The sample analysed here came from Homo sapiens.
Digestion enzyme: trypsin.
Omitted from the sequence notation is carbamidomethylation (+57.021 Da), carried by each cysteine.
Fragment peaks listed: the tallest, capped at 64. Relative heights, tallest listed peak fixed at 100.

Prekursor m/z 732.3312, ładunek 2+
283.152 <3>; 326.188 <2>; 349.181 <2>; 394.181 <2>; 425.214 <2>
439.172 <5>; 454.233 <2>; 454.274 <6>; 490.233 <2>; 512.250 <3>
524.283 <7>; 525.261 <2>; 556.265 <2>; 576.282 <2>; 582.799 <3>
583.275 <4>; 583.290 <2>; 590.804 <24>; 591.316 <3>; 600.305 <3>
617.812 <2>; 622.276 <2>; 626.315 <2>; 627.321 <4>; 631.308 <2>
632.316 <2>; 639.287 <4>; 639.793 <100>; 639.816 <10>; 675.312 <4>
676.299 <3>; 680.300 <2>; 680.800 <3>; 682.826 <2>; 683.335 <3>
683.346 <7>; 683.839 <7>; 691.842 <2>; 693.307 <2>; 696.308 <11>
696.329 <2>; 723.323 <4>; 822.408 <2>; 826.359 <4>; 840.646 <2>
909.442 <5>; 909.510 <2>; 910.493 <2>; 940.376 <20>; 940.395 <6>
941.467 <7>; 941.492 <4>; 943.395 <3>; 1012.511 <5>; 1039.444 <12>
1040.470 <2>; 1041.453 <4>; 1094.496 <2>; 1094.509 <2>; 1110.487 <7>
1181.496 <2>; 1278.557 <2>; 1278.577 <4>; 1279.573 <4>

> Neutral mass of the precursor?
1462.648 Da, obtained as 2 × (m/z − 1.00728).

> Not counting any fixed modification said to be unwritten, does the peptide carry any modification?
Yes, report phosphorylation on S12.

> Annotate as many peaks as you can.
439.17 = y3 +S(ph)PR, 639.29 = y5 +SI, 696.31 = y6 +G, 940.38 = y8 +DE, 1039.44 = y9 +V, 1110.49 = y10 +A, 1278.58 = y12 +PA, 639.79 = y12²⁺, 675.31 = y13²⁺ +A, 425.21 = b5, 524.28 = b6 +V, 454.27 = y4-H3PO4, 941.47 = y9-H3PO4, 1012.51 = y10-H3PO4, 590.80 = y12-H3PO4²⁺, 626.32 = y13-H3PO4²⁺, 622.28 = b7-NH3, 1094.51 = b12-H3PO4, 683.35 = prec-H3PO4²⁺, 723.32 = prec-H2O²⁺, 454.23 = internal PAAVD, 583.28 = internal PAAVDE, 1279.57 = y12 isotope

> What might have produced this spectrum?
NAPAAVDEGSIS(ph)PR (almost certain)

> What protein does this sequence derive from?
DNA excision repair protein ERCC-5 (ERCC5, P28715), residues 373 to 386.

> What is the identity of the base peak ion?
Assignment for m/z 639.793: y12²⁺, i.e. the last 12 residues (PAAVDEGSISPR), charge 2+.